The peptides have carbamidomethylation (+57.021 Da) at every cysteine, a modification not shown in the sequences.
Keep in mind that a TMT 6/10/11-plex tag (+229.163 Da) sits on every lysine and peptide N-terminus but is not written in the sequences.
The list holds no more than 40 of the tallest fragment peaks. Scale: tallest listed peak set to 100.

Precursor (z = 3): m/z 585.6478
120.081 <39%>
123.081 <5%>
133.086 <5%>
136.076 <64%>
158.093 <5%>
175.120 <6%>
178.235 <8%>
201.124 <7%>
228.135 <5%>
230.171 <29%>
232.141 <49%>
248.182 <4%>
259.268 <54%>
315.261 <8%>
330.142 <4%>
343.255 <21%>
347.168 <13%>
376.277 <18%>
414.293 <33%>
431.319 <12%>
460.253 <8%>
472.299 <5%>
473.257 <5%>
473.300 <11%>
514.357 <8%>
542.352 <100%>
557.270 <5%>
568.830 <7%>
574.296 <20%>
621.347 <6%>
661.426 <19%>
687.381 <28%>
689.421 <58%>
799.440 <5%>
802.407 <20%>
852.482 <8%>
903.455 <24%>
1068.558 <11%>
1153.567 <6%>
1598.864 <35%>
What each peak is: y1 (175.120), y2 (232.141), y3 (347.168), y4 (460.253), y5 (574.296), y6 (687.381), y7 (802.407), y8 (903.455), b1 (343.255), b2 (414.293), b3 (542.352), b4 (689.421), b5 (852.482), b7 (1068.558), y1-NH3 (158.093), y3-NH3 (330.142), y5-NH3 (557.270), a1 (315.261), a3 (514.357), a4 (661.426), int. LN (228.135), immonium F (120.081), immonium Y (136.076), intact tag (230.171)
Likeliest peptide: IAQFYTDLNIDGR
Certainty: 99%
Could also be: none found
Calculated mass: 1753.9202 Da
Backbone bonds with an ion: 12 of 12
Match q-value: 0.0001
Protein: DNA-directed RNA polymerase subunit delta (rpoE, P12464)
Organism: Bacillus subtilis
Measured neutral mass: 1753.922 Da

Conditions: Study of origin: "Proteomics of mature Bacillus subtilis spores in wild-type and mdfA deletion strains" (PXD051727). The sample is from Bacillus subtilis PY79. Experimental condition: strain: PY79; material: mature spores; extract: high pH reversed-phase peptide fraction; fraction: 4. Protease: trypsin. The spectra were recorded on Orbitrap Fusion.